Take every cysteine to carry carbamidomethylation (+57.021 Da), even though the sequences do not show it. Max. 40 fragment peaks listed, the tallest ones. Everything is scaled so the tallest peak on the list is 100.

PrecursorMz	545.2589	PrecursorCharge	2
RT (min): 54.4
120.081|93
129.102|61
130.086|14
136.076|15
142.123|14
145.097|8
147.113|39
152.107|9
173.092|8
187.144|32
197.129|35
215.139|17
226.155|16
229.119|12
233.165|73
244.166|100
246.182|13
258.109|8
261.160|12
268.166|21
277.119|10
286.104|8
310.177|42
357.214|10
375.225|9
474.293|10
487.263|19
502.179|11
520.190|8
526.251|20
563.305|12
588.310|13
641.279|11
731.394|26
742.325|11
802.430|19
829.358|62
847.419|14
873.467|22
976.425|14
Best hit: LFSTDSEYK (confidence 99%)
PTMs: none; Chemical formula: C49H72N10O18; Error: +0.6 ppm; Protein match: TolC family protein (HMPREF0397_1344, D5RDQ9); Precursor neutral mass: 1088.503 Da; Order not fixed by the main ion series: S6-E7
Assignments: 120.08 is imm(F), 129.10 is y_1-H2O+, 130.09 is y_1-NH3+, 136.08 is imm(Y), 147.11 is y_1+, 233.17 is a_2+, 261.16 is b_2+, 310.18 is y_2+, 526.25 is y_4+, 641.28 is y_5+, 742.33 is y_6+, 829.36 is y_7+, 976.43 is y_8+
Probably mixed in: LTAAGAEVEVK, charge 2, m/z 544.30; its peaks: 215.14 is b_2+, 246.18 is y_2+, 357.21 is b_4+, 375.23 is y_3+, 474.29 is y_4+, 731.39 is y_7+, 802.43 is y_8+, 873.47 is y_9+

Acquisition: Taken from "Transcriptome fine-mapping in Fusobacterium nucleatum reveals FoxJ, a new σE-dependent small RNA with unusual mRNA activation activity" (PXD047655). The sample was obtained from Fusobacterium nucleatum subsp. nucleatum ATCC 23726. The sample: strain: ATCC 23726; material: cells; genome: NZ_CP028109.1. Proteins were subjected to digestion with trypsin. Data were collected with HCD fragmentation on Orbitrap Fusion.